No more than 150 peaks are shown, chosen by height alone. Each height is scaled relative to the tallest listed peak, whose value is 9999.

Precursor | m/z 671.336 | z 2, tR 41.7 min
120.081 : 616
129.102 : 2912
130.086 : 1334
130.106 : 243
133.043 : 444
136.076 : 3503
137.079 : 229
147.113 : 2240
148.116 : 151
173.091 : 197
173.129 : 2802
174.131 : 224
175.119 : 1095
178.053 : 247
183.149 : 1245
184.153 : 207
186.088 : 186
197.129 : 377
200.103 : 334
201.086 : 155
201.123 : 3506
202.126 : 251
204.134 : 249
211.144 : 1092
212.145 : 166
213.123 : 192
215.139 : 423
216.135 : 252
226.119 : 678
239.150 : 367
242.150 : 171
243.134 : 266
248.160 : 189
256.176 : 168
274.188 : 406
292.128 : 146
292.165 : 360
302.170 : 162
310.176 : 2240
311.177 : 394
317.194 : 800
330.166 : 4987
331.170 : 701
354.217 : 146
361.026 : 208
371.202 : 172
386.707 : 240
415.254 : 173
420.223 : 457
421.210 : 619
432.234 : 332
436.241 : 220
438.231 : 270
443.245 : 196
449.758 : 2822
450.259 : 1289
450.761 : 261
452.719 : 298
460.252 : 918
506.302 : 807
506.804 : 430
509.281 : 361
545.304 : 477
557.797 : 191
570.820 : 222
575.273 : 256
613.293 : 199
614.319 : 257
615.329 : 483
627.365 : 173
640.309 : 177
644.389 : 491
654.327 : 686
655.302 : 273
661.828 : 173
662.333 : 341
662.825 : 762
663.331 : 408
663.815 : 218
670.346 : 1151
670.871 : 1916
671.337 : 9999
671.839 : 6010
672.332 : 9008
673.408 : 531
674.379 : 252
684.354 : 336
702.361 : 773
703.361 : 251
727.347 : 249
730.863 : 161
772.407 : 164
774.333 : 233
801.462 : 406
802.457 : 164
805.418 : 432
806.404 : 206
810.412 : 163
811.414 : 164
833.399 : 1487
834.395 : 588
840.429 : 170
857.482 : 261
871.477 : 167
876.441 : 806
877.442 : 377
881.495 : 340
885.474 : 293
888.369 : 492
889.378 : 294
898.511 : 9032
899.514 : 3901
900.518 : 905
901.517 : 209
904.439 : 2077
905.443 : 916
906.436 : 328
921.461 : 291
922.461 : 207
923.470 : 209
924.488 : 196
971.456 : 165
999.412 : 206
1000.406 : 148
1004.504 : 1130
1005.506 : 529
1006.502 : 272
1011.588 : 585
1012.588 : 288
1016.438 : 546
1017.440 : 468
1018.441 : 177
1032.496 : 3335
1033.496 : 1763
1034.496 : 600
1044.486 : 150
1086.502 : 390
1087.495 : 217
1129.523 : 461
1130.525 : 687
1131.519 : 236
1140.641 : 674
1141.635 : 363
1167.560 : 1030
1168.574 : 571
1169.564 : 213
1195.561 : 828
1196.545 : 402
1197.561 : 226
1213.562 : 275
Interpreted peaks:
y1 +K 147.113
y2 +Y 310.176
y3 +Q 438.231
y4 +A 509.281
y5 +M 640.309
y6 +S 727.347
y7 +L 840.429
y8 +M 971.456
y9 +D 1086.502
b2 +VR 256.176
b3 +D 371.202
b5 +ML 615.329
b6 +S 702.361
b7 +M 833.399
b8 +A 904.439
b8^2 452.719
b9 +Q 1032.496
b10 +Y 1195.561
y1-H2O 129.102
y1-NH3 130.086
y2-H2O 292.165
y3-H2O 420.223
y3-NH3 421.210
y10-NH3^2 613.293
b2-NH3 239.150
b6-H2O 684.354
a8 876.441
a9 1004.504
a10 1167.560
parent-H2O^2 662.333
parent-NH3^2 662.825
parent^2 671.337
imm Y 136.076
y1-H2O iso1 130.106
imm Y iso1 137.079
y1 iso1 148.116
y2 iso1 311.177
parent-NH3^2 iso1 663.331
parent^2 iso1 671.839
b6 iso1 703.361
b7 iso1 834.395
a8 iso1 877.442
b8 iso1 905.443
a9 iso1 1005.506
a9 iso2 1006.502
b9 iso1 1033.496
b9 iso2 1034.496
Candidate: VRDMLSMAQYK (confidence 99%)
Explained intensity: 42%
Backbone bonds with an ion: 9 of 10
Precursor neutral mass: 1340.657 Da
Residues the ladder does not order: V1-R2

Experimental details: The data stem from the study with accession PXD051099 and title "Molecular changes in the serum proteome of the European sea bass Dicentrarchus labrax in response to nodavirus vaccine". Derived from Dicentrarchus labrax. The proteins were cleaved with trypsin. The mass spectrometer used for acquisition was Orbitrap Exploris 480.